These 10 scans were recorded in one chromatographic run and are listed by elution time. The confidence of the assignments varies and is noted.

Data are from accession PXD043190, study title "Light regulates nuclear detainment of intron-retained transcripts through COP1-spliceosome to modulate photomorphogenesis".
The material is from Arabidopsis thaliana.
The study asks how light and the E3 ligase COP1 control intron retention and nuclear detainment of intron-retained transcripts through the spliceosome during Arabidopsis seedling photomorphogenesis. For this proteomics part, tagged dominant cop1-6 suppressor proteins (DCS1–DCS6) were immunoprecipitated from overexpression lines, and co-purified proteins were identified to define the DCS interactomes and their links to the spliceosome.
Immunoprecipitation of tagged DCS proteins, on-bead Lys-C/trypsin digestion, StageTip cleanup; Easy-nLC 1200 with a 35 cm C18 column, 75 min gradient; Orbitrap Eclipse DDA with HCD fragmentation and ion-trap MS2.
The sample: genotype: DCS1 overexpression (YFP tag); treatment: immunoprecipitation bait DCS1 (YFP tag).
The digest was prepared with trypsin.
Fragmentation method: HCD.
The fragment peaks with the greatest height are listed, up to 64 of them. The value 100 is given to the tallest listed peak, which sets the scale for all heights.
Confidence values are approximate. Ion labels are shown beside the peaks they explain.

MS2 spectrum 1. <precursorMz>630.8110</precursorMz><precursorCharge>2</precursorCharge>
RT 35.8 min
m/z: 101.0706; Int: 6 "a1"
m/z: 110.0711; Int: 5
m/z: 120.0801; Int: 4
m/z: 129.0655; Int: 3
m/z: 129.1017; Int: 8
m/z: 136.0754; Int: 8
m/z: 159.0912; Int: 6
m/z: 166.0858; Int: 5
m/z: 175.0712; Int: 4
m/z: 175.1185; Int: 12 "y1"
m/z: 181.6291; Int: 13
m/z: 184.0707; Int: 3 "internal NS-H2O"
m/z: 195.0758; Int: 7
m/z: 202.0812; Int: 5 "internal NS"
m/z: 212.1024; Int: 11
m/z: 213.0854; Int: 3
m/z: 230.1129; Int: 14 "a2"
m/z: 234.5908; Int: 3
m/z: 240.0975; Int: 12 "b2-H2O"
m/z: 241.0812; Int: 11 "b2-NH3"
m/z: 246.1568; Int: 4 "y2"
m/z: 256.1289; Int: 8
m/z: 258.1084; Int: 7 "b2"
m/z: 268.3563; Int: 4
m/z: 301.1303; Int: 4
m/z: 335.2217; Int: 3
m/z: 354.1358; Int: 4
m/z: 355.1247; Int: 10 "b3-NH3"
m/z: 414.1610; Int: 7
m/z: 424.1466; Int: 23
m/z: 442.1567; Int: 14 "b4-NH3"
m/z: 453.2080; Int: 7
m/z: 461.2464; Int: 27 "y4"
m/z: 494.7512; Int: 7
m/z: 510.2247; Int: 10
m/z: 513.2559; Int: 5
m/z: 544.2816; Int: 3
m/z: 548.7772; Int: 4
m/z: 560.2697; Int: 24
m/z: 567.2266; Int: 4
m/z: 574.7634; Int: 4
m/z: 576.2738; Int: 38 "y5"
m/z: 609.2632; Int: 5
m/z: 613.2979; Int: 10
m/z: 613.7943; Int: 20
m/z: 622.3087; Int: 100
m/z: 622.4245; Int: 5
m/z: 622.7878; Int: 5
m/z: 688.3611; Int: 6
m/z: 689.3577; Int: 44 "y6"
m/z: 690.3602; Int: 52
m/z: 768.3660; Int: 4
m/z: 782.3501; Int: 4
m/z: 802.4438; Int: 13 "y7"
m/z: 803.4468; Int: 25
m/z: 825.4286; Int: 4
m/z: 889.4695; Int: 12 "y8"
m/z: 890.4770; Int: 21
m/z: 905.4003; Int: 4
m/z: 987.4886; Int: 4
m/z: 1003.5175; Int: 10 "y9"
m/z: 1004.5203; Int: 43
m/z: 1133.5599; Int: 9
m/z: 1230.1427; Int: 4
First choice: QENSLLDNTAR 99%
Backbone bonds with an ion: 8 of 10

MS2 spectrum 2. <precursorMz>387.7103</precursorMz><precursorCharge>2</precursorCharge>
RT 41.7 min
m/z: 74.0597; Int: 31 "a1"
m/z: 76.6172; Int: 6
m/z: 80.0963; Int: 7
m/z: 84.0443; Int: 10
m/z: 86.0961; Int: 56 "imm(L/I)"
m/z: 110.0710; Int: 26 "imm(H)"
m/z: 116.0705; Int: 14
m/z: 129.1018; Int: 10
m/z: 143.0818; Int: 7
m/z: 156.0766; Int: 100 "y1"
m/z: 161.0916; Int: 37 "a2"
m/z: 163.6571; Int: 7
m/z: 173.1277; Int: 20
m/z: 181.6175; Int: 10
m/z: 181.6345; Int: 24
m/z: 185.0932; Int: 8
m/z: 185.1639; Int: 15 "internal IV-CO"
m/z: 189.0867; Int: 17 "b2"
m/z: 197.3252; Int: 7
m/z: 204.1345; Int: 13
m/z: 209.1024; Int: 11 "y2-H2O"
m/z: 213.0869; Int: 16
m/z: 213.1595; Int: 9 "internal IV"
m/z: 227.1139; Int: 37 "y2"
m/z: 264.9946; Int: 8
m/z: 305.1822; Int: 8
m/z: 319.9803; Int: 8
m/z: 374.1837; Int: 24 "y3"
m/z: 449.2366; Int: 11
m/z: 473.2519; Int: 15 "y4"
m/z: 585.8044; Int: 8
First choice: TSIVFAH 98%
Backbone bonds with an ion: 5 of 6

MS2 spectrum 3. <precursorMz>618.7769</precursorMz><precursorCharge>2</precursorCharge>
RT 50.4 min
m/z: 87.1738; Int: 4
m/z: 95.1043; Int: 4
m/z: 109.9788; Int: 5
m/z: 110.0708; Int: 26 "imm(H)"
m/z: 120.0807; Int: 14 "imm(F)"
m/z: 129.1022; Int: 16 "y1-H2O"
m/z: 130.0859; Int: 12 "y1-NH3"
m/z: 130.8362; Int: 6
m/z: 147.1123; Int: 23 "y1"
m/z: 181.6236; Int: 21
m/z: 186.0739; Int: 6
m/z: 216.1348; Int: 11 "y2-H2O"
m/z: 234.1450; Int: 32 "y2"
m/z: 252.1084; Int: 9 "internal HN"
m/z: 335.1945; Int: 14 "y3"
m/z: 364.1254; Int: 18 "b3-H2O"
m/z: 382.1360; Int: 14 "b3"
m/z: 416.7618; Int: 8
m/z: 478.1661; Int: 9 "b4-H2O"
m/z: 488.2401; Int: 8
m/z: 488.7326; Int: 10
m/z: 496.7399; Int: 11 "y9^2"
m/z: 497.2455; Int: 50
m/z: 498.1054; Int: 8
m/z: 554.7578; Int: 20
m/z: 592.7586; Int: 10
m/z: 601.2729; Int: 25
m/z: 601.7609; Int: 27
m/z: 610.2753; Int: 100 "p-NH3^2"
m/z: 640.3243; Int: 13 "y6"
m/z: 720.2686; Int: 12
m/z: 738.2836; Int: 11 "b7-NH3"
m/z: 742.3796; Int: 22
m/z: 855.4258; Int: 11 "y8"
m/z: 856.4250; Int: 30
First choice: EDHNTGTFTSK 99%
Backbone bonds with an ion: 6 of 10

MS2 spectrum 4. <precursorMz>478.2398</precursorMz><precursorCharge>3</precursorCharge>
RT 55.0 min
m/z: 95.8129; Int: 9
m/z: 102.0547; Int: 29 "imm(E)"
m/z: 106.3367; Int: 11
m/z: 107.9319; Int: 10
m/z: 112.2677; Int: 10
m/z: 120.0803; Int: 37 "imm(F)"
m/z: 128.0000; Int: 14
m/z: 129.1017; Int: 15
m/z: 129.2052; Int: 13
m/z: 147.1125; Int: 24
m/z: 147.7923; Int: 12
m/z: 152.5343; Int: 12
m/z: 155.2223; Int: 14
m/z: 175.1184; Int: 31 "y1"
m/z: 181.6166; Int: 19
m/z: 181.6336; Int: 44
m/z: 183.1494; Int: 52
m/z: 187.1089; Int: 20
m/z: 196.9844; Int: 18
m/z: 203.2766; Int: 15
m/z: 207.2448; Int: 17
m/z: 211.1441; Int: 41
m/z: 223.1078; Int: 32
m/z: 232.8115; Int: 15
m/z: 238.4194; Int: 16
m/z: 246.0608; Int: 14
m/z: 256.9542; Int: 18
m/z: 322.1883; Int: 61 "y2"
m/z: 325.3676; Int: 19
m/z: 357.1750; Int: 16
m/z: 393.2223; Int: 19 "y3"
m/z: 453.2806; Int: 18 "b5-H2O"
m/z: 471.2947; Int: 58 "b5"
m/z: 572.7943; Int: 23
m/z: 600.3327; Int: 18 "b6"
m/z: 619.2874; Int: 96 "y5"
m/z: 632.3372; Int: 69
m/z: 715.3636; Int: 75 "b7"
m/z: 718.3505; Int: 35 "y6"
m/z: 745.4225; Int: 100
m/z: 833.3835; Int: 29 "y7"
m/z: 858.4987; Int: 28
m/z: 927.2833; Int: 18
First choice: KGLTAEDVN(-17.03)EAFR 75%

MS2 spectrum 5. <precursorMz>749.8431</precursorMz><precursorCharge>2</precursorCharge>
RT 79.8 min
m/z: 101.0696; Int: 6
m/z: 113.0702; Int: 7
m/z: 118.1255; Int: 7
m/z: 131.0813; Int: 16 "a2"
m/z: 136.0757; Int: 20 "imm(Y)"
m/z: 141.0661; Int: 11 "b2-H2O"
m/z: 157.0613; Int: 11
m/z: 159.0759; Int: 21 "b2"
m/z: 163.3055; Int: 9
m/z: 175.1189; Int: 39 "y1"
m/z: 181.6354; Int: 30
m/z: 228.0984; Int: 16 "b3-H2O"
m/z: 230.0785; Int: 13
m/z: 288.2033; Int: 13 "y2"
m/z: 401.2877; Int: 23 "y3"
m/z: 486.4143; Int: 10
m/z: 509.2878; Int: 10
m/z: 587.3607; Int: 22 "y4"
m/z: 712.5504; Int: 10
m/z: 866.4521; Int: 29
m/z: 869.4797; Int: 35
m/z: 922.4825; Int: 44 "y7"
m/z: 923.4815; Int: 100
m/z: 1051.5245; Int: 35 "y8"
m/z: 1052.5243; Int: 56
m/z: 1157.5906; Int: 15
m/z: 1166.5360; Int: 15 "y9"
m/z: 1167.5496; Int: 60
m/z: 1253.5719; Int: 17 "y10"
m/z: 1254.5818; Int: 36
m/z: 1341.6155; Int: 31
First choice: GTSSDEGDYWLIR 99%
Backbone bonds with an ion: 9 of 12

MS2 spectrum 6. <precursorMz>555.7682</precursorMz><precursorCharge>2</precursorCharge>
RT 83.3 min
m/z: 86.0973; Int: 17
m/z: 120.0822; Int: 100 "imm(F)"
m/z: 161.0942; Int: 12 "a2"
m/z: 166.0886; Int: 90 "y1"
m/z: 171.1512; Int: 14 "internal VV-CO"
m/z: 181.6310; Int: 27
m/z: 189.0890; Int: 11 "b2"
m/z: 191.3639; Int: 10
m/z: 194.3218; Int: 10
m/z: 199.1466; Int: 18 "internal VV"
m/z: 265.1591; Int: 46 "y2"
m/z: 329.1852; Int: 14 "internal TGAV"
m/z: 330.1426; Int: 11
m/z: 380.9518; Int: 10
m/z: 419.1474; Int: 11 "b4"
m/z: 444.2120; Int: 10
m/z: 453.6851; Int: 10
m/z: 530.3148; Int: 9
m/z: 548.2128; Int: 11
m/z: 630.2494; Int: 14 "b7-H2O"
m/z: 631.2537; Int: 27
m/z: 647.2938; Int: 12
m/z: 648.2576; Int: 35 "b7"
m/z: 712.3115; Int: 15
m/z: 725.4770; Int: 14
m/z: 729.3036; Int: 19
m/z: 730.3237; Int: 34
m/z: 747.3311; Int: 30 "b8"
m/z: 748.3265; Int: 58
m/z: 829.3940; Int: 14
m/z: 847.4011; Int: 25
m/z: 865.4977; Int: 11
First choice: TSDDTGAVVVF 99%
Backbone bonds with an ion: 6 of 10

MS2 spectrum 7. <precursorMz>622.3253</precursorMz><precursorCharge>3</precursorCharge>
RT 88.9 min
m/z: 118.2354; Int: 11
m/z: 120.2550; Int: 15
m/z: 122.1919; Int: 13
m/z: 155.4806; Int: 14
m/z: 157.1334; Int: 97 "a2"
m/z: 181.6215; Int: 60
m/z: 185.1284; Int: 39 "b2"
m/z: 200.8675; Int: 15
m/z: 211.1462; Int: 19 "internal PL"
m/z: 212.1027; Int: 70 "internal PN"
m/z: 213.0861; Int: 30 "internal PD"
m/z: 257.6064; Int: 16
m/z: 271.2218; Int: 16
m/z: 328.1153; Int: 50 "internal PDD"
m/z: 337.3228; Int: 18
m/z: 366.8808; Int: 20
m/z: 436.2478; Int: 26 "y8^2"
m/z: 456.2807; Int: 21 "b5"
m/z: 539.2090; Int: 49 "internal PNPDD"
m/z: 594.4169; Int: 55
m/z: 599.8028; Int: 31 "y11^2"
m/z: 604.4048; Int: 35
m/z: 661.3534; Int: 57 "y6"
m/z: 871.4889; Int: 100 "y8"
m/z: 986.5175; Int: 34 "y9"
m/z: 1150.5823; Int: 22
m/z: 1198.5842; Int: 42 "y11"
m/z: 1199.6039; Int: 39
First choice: ALLSAPNPDDPLSENIAK 90%
Backbone bonds with an ion: 6 of 17

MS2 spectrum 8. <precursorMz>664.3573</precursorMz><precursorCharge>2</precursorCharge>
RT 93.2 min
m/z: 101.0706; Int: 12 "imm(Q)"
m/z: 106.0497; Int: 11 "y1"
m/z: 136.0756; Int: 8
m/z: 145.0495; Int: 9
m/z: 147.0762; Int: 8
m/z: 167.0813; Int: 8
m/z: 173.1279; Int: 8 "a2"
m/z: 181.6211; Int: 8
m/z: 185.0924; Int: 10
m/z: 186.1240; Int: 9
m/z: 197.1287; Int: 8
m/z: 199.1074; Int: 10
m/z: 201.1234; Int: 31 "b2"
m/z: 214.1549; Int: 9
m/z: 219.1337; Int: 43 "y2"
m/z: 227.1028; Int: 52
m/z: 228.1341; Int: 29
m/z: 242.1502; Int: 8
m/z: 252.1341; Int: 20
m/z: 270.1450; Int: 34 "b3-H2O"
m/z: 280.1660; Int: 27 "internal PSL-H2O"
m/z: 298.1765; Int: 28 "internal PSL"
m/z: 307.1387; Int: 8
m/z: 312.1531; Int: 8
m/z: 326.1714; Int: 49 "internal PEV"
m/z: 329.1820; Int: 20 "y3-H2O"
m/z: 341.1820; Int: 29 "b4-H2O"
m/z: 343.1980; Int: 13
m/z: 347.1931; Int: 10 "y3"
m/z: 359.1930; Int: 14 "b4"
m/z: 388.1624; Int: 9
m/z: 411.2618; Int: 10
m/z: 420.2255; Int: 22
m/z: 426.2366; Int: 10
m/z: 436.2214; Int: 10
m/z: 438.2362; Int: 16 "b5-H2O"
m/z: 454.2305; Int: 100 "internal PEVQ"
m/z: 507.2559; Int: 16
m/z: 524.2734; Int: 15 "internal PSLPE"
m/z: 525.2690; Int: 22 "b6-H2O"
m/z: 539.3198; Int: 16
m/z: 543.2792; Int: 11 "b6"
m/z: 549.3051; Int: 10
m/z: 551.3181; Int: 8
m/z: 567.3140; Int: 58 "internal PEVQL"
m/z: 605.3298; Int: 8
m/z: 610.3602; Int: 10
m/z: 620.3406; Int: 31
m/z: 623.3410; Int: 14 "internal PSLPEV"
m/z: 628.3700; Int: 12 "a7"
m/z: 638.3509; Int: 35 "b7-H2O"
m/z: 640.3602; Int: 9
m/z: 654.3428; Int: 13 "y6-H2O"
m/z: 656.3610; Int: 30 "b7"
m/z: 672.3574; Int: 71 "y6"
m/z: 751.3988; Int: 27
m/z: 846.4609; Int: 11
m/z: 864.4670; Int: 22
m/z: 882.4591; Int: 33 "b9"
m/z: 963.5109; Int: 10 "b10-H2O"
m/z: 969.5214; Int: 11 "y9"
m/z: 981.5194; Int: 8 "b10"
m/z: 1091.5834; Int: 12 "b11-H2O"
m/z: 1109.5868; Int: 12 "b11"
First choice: LSSAPSLPEVQLS 99%
Backbone bonds with an ion: 8 of 12

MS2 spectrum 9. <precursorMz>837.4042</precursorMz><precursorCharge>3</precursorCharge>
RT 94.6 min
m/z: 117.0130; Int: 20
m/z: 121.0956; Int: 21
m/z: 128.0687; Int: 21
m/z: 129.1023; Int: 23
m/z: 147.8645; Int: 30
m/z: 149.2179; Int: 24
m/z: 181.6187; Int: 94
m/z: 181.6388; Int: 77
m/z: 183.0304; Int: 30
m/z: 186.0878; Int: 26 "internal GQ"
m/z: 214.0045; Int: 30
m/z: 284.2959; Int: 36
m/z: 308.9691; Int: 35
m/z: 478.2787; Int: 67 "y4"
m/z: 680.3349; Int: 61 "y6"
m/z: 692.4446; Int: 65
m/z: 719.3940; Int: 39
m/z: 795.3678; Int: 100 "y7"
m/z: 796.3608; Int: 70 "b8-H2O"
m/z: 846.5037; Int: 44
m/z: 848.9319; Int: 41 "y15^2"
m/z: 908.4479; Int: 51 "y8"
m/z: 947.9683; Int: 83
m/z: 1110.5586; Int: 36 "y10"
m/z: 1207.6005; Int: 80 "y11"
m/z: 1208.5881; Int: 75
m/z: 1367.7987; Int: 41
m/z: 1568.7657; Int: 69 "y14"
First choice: DGQGEDVIKPYTPTTLDSDVGRF 90%
Backbone bonds with an ion: 8 of 22

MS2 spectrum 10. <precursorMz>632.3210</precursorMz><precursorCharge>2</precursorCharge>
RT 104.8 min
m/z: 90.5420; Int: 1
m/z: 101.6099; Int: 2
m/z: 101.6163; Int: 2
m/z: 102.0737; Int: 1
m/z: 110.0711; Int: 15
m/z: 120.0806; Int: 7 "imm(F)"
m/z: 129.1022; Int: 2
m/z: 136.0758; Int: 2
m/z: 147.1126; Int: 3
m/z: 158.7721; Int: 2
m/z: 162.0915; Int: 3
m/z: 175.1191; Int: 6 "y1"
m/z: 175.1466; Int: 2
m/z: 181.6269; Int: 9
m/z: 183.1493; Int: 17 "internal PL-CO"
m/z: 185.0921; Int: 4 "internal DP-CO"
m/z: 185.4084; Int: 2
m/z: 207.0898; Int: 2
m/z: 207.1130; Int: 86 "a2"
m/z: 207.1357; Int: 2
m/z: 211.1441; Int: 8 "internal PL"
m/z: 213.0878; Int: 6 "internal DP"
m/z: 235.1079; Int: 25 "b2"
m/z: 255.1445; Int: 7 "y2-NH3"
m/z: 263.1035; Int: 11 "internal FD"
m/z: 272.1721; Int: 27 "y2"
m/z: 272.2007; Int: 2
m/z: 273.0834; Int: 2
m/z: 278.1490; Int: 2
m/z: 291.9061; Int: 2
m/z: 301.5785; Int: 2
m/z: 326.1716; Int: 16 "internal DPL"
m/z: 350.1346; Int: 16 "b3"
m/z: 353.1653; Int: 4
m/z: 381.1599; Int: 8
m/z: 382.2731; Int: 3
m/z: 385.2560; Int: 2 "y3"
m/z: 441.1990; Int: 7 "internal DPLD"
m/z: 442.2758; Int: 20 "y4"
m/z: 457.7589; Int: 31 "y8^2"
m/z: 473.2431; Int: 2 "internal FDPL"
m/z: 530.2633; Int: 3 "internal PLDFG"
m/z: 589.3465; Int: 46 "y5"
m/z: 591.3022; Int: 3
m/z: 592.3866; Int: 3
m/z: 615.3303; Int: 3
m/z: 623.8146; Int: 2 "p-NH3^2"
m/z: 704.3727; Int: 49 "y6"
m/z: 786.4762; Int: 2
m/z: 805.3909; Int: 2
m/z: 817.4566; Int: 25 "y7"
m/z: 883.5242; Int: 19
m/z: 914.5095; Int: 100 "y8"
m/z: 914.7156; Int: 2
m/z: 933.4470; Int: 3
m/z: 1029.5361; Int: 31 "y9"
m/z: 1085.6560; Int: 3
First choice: SFDPLDFGIPR 99%
Backbone bonds with an ion: 9 of 10